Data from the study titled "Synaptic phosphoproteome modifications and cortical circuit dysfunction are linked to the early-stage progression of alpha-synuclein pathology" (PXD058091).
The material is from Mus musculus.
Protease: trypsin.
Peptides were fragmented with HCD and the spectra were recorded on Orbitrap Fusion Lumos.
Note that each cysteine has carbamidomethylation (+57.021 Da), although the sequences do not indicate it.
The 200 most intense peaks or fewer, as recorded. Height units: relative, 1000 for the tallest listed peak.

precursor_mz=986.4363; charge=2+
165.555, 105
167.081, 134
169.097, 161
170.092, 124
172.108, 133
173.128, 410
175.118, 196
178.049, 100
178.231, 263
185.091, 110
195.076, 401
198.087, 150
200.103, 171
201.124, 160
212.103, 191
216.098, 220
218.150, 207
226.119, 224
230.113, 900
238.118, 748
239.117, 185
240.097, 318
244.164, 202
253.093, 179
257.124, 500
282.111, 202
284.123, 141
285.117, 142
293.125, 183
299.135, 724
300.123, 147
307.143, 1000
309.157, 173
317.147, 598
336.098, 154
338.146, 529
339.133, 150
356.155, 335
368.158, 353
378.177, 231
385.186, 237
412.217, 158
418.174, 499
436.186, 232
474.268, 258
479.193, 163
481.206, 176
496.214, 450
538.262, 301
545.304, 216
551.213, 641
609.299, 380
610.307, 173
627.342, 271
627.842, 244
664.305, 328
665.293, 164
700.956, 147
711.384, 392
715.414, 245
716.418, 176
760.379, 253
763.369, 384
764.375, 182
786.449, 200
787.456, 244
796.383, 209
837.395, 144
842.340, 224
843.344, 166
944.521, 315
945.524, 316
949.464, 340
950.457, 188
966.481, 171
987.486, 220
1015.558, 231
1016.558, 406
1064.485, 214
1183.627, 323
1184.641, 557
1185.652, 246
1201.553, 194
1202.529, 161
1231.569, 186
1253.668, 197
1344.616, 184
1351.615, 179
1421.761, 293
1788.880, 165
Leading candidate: QSS(ph)APAS(ph)PAASAAGLAGQAAK
ID confidence: 0.85
Modifications: phosphorylation on S3 and phosphorylation on S7
Molecular formula: C75H128N24O34P2
Calculated monoisotopic mass: 1970.8500 Da
Error: +4.1 ppm
Matched intensity: 13%
Organism: Mus musculus
Precursor neutral mass: 1970.858 Da
Order taken from the database: Q1-S2, S3-A9, S11-A12, G14-L15, G17-A19, A20-K21
Annotation:
356.155 b4-H3PO4
945.524 y11 M+1
944.521 y11
474.268 y5
715.414 y8
1015.558 y12
216.098 b2
545.304 y6
218.150 y2
786.449 y9
716.418 y8 M+1
201.124 y2-NH3
198.087 b2-H2O
285.117 b3-H3PO4